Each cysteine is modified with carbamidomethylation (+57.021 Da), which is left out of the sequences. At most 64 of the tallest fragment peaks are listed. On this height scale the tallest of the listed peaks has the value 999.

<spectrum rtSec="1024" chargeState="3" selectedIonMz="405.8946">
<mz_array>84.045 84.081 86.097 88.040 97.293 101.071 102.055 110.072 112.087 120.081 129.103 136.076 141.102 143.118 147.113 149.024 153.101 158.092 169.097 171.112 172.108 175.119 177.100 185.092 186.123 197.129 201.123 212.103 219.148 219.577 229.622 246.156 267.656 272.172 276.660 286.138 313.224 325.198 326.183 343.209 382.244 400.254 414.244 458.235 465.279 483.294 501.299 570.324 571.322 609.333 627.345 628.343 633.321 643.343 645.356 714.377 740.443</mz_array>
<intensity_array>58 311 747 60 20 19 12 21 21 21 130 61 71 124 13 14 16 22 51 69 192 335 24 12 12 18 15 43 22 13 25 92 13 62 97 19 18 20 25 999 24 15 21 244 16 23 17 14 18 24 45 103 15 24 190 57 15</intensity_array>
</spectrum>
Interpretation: KALSTSGLDPAR (very high, 99%)
Error: +0.1 ppm
Intensity explained: 82%
Backbone bonds with an ion: 9 of 11
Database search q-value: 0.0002
Organism: Caulobacter vibrioides
Neutral mass: 1214.662 Da
Cleavage: one end was not made by the enzyme
Order taken from the database: K1-L3
Marked peaks: y1 = 175.12, y2 = 246.16, y3 = 343.21, y3^2+ = 172.11, y4 = 458.24, y4^2+ = 229.62, y5 = 571.32, y6 = 628.34, b3 = 313.22, b4 = 400.25, b5 = 501.30, b7 = 645.36, y1-NH3 = 158.09, y3-H2O = 325.20, y3-NH3 = 326.18, b4-H2O = 382.24, b5-H2O = 483.29, b6-H2O = 570.32, b7-H2O = 627.35, internal PA-CO = 141.10, internal GL-CO = 143.12, internal PA = 169.10, internal GL = 171.11, internal LS = 201.12, internal GLD = 286.14, immonium K-NH3 = 84.08, immonium L/I = 86.10, immonium D = 88.04, immonium R-NH3 = 112.09

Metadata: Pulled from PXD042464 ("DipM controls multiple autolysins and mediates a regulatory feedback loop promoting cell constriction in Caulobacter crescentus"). The origin of the sample is Caulobacter vibrioides. Experimental condition: strain: NA1000 derivative; material: cells; extract: anti-FLAG co-immunoprecipitation after formaldehyde crosslinking. The protease used was trypsin. Instrument used: Q Exactive Plus. Fragmentation used: HCD.